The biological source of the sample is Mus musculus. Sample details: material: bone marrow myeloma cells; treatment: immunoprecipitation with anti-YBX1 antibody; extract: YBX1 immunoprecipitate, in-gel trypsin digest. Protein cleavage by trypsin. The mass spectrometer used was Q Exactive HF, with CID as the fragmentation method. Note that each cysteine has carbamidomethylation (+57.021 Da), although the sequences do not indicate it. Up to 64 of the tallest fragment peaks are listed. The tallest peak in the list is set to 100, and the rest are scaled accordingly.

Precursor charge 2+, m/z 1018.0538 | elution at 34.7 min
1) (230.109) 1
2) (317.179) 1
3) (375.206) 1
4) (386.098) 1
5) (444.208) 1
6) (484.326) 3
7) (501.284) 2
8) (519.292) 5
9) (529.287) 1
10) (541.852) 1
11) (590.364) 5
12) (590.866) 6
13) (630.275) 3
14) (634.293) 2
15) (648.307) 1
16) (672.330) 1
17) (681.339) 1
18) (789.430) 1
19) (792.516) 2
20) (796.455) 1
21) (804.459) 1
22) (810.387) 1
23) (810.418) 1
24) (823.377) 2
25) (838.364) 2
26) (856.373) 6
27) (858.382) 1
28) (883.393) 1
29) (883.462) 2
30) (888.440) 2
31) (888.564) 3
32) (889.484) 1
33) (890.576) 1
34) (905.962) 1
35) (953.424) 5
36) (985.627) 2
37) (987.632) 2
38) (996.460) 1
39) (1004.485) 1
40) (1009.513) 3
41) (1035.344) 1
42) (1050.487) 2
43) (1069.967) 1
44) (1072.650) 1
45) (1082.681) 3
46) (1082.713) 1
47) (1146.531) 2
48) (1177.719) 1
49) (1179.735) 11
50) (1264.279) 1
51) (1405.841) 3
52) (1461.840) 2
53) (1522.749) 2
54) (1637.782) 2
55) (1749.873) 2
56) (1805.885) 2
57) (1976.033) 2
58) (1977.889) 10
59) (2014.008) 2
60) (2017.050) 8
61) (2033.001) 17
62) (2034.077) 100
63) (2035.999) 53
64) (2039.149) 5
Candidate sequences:
* GSLGEEGPEPPPPPPLPLVR [very likely]
Modifications: none
Formula: C93H147N23O28
Precursor error: +7.1 ppm
Intensity explained: 18%
Backbone bonds with an ion: 8 of 19
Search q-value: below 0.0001
Source protein: Nuclear factor of activated T-cells, cytoplasmic 4 (Nfatc4, Q8K120)
Residues: 288-307
Taxon: Mus musculus
Precursor neutral mass: 2034.093 Da
Order not fixed by the main ion series: G1-L3, G4-E5, E6-G7, P8-E9, P13-L16, P17-R20
Assigned peaks: y4 484.326; y8 888.564; y9 985.627; y10 1082.681; y10²⁺ 541.852; y11 1179.735; y11²⁺ 590.364; y13 1405.841; y15²⁺ 796.455; y17²⁺ 889.484; b5 444.208; b7 630.275; b9 856.373; b10 953.424; b11 1050.487; b9-H2O 838.364; y11²⁺ 13C 590.866